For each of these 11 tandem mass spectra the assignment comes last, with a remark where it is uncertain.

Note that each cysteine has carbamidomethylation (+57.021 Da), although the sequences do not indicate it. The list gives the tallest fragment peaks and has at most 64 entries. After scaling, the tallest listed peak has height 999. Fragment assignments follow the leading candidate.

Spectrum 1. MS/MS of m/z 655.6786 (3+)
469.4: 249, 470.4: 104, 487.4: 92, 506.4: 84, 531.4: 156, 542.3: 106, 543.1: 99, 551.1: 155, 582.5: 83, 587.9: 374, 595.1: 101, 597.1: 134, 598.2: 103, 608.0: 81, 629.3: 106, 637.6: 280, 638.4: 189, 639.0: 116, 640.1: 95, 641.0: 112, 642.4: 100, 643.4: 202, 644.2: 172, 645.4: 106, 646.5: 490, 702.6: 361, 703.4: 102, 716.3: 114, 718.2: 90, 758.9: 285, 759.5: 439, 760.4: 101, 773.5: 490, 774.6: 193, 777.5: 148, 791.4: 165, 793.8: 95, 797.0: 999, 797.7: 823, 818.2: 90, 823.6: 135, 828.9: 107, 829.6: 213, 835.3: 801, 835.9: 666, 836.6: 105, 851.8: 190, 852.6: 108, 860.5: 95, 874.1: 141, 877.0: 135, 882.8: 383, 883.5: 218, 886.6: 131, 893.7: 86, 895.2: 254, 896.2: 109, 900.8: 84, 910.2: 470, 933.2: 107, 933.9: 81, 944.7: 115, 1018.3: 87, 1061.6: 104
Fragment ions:
487.4  y9^2+
531.4  y5
587.9  b11-H2O^2+
595.1  y11^2+
597.1  b11^2+
773.5  y7
777.5  b7
860.5  b16^2+
882.8  y16^2+
886.6  y8
910.2  b17^2+
Match: TVNFTDVSQSLLEIDGVK, probability 90%

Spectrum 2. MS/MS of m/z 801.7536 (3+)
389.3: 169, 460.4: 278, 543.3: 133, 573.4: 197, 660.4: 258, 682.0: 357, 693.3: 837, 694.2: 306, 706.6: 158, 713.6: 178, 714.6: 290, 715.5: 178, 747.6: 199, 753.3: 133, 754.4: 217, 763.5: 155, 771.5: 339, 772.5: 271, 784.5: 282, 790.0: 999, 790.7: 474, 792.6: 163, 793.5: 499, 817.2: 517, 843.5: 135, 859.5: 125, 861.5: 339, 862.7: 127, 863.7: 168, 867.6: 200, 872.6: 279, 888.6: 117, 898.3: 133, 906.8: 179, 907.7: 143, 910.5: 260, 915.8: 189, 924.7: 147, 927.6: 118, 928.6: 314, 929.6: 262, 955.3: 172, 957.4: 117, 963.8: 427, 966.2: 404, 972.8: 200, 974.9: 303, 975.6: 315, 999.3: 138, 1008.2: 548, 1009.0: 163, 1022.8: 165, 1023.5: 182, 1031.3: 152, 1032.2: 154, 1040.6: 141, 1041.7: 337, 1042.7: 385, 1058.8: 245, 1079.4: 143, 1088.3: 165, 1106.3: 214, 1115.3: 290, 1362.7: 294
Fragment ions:
389.3  y3
460.4  y4
573.4  y5
660.4  y6
706.6  b13-H2O^2+
747.6  y7
754.4  b7-NH3
771.5  b7
817.2  y15^2+
843.5  y8-H2O
861.5  y8
862.7  y8 M+1
863.7  b16-H2O^2+
867.6  y16^2+
872.6  b16^2+
924.7  y17^2+
963.8  b18-H2O^2+
972.8  b18^2+
974.9  y9 or y18^2+
999.3  b19-H2O^2+
1008.2  b19^2+
1058.8  b20^2+
1088.3  y20^2+
1106.3  b21-H2O^2+
1115.3  b21^2+
Match: VEILTNTPIDSMDLNSSLATLR, probability 99%

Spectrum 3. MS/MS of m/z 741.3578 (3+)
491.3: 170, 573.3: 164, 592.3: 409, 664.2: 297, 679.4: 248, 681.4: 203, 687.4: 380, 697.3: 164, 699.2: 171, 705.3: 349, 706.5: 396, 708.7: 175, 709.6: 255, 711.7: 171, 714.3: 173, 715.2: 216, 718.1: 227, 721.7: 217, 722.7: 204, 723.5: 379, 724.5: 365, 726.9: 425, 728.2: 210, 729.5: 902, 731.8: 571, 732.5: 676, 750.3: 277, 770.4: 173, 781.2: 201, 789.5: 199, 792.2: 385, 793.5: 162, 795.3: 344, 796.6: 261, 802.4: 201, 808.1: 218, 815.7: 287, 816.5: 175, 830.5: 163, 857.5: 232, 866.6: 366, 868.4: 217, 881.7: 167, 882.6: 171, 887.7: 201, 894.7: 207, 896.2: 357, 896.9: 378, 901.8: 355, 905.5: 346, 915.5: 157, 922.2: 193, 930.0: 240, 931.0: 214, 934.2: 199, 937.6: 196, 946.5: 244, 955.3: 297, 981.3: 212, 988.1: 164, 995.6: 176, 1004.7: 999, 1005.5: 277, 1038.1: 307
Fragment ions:
491.3  y4
592.3  y5
699.2  b7
705.3  y6
726.9  y12^2+
770.4  b8
866.6  b16^2+
868.4  y7
905.5  y16^2+
955.3  y8 or y17^2+
988.1  b18^2+
1004.7  y18^2+
Match: VDVVGDNAPDVWSYLTENTK, probability 90%

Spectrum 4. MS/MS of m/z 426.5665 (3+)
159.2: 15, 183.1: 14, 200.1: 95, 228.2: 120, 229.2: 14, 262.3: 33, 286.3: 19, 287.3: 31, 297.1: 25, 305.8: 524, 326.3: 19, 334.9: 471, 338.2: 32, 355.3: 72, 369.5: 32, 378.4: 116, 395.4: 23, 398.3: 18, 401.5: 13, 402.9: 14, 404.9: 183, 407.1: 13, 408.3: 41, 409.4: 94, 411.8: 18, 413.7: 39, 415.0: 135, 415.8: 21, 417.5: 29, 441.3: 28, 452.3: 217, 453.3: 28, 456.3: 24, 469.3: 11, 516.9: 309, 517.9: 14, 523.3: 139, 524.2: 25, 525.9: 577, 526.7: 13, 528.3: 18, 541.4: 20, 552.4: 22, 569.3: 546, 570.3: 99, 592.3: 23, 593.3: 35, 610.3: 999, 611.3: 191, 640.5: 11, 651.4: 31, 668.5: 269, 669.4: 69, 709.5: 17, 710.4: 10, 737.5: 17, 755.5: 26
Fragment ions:
200.1  a2
228.2  b2
262.3  y4^2+
305.8  y5^2+
334.9  b6^2+
338.2  y2
355.3  y6^2+
378.4  b7^2+
404.9  b8-H2O^2+
413.7  b8^2+
452.3  y3
453.3  y3 M+1
456.3  b4
516.9  y9-H2O^2+
523.3  y4
524.2  y4 M+1
525.9  y9^2+
569.3  b5
570.3  b5 M+1
592.3  y5-H2O
593.3  y5-NH3
610.3  y5
611.3  y5 M+1
651.4  b6-NH3
668.5  b6
669.4  b6 M+1
755.5  b7
Match: NILDIVSANYR, probability 99%

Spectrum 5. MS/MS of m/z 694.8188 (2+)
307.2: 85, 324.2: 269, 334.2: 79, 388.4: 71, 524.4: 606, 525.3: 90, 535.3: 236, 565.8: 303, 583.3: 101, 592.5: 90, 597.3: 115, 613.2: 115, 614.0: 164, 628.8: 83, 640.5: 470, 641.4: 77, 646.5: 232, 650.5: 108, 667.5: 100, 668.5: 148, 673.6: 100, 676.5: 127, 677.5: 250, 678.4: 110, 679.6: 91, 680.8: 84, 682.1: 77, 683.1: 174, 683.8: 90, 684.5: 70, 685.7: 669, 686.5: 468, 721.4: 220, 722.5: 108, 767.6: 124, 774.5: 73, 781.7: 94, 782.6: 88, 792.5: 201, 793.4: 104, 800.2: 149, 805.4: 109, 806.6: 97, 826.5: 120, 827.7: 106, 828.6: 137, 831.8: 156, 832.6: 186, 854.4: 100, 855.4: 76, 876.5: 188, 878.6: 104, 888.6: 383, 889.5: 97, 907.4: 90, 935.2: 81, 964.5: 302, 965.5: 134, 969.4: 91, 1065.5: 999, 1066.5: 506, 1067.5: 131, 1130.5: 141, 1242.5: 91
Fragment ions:
324.2  b2
388.4  y3
524.4  y9-H2O^2+
535.3  y4
597.3  b5
685.7  parent-H2O^2+
721.4  y5
722.5  y5 M+1
774.5  y6-H2O
792.5  y6
793.4  y6 M+1
854.4  b7
907.4  y7
964.5  y8
965.5  y8 M+1
1065.5  y9
1066.5  y9 M+1
1242.5  b10
Match: YCTGDAWFQIK, probability 99%

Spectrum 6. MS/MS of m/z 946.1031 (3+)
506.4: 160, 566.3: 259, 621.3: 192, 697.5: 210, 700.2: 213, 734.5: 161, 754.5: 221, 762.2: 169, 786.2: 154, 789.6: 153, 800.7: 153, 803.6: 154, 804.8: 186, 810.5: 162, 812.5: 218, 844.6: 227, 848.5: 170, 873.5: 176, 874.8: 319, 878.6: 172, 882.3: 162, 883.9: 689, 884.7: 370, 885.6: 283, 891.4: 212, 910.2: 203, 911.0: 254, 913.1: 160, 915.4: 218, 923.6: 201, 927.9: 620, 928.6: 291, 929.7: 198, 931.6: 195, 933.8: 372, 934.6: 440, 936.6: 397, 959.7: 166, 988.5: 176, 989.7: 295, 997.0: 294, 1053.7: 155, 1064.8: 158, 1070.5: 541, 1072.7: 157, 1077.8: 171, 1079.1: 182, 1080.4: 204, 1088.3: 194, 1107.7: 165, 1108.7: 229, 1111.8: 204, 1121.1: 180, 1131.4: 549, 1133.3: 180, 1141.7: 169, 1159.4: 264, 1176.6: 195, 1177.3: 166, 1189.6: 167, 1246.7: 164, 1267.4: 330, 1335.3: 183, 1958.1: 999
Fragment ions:
506.4  y4
566.3  y9^2+
621.3  y5
734.5  y6
754.5  y13^2+
804.8  y14^2+
844.6  b17-H2O^2+ or b8
848.5  y7
874.8  y16-H2O^2+
883.9  y16^2+
931.6  y17-H2O^2+
997.0  y18^2+
1070.5  b10
1108.7  b21^2+
1131.4  y9
1246.7  y10
Match: ADVTDNLDLLGTTSSSDPWNLDNMNK, probability 90%

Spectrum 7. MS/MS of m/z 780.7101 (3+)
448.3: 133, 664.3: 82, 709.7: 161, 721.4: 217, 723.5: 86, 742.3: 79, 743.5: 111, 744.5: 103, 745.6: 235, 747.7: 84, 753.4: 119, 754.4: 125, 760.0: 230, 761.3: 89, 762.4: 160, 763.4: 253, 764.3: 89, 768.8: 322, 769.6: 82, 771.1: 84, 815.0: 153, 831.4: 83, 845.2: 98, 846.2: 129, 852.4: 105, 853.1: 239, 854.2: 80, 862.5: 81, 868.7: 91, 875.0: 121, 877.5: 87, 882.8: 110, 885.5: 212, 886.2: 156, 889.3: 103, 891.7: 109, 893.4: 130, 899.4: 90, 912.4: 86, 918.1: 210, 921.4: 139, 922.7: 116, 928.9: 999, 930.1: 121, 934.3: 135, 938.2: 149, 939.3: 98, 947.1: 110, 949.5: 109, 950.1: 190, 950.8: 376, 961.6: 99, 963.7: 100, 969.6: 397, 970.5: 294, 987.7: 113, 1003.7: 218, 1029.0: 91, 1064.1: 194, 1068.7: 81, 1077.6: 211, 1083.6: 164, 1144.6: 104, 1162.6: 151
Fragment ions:
448.3  y3
664.3  y5
721.4  y6
768.8  y13-H2O^2+ or y13-NH3^2+
877.5  y8
934.3  b9
947.1  b18^2+
1003.7  b19^2+
1077.6  y19^2+
1083.6  b20^2+
1162.6  b11
Match: SVTIGDTLFDIWDVGGSELCR, probability 90%

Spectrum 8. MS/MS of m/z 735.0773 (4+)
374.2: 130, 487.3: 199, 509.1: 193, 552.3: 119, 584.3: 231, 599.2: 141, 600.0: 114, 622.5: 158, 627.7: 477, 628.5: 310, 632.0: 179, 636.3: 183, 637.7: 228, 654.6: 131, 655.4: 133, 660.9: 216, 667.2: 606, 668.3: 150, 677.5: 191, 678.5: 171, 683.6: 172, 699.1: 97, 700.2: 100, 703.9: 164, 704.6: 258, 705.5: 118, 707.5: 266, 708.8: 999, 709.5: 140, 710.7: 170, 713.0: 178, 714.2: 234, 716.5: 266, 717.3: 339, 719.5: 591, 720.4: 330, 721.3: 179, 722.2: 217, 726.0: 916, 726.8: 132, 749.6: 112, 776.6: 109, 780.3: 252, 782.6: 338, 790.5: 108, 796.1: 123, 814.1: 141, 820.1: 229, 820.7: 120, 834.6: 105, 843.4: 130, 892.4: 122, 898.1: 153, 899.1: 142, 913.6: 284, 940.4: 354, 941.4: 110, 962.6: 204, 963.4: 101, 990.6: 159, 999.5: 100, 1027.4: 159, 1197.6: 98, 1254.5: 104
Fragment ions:
552.3  y4
667.2  y5
668.3  y5 M+1
707.5  b11^2+
780.3  y6
940.4  y7
941.4  y7 M+1
990.6  b17-H2O^2+
999.5  b17^2+
1027.4  y8
Match: AKEEFQNKWDHPGQNTSCLDDFDR, probability 90%

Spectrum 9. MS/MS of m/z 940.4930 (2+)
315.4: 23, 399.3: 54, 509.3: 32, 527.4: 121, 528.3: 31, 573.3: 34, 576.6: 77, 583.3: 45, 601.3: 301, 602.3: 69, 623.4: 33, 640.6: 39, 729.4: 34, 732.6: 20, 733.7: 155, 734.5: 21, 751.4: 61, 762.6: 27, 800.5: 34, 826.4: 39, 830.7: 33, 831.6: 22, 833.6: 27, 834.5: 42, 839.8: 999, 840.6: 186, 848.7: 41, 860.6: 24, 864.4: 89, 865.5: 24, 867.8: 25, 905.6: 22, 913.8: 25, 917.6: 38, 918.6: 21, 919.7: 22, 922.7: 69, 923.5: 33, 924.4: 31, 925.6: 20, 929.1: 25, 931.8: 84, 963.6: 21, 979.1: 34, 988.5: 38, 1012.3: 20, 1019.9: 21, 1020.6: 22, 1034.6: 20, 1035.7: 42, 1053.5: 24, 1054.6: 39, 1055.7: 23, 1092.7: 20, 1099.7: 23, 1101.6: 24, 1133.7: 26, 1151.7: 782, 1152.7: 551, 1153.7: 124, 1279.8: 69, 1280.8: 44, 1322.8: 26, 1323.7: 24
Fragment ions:
573.3  a5
583.3  b5-H2O
601.3  b5
602.3  b5 M+1
729.4  b6
733.7  y13^2+
826.4  b7
839.8  y15^2+
860.6  y8
931.8  parent-H2O^2+
1020.6  b9
1054.6  y10
1055.7  y10 M+1
1133.7  y11-H2O
1151.7  y11
1152.7  y11 M+1
1279.8  y12
1280.8  y12 M+1
Match: SDPDWKPPPEAVVTLTK, probability 99%

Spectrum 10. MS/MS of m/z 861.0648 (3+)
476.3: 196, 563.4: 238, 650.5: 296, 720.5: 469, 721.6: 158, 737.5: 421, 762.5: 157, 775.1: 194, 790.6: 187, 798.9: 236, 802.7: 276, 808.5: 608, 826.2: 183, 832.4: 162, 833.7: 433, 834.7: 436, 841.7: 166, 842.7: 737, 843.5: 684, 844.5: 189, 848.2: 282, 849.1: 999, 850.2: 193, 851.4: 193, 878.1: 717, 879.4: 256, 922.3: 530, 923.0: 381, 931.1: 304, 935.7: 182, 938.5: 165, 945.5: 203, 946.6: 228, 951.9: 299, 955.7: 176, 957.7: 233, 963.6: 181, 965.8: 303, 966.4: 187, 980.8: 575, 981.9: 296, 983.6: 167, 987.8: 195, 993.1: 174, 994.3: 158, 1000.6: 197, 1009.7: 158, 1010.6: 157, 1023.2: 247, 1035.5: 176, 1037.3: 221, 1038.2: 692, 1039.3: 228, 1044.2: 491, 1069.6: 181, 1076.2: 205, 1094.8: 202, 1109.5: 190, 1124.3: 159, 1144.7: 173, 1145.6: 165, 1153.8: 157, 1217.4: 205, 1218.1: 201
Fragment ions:
650.5  b5 or y5-NH3
808.5  b14^2+
963.6  b8
966.4  y8 or y17^2+
1023.2  y18^2+
Match: DEEYIPSEYSLSSDGNKQTKYK, probability 60%; alternatively LCYVALDFEQEMTTAASSSSLEK as its M+1 isotope, probability 5%; alternatively something unlisted, probability 35%
The fragments do not clearly separate these candidates.

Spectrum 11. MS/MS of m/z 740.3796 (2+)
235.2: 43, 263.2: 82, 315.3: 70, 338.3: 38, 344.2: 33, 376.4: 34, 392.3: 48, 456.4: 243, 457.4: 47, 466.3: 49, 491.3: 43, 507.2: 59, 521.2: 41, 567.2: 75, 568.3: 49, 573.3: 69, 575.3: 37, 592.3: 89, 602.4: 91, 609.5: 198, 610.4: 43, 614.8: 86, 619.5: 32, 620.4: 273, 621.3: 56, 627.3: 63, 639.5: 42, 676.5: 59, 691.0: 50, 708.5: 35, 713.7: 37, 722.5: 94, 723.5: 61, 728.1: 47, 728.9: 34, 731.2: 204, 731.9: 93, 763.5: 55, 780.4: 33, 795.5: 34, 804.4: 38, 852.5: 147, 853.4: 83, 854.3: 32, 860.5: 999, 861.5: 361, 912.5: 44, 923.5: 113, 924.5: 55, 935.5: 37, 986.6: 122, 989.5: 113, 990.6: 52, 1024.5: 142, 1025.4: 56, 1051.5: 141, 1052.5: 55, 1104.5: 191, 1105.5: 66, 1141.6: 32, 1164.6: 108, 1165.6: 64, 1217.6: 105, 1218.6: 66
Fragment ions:
315.3  b3
338.3  y2
466.3  y3
567.2  y4
609.5  b6-H2O
627.3  b6
639.5  y11^2+
731.2  parent-H2O^2+
731.9  parent-NH3^2+
795.5  y6
852.5  y7
853.4  y7 M+1
912.5  b9
923.5  y8
924.5  y8 M+1
1051.5  y9
1052.5  y9 M+1
1141.6  b11
1164.6  y10
1165.6  y10 M+1
Match: NSIIQAGDLTQYR as its M+1 isotope, probability 90%

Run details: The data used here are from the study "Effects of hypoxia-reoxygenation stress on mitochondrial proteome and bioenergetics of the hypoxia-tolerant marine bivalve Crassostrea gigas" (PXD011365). Sampled organism(s): Magallana gigas. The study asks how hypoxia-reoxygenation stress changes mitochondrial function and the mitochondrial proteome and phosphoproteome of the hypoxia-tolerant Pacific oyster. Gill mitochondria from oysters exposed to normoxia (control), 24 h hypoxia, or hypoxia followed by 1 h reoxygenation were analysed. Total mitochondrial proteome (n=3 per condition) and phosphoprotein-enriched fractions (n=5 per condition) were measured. Peptides were generated by digestion with trypsin. Fragment tolerance: 0.5 m/z.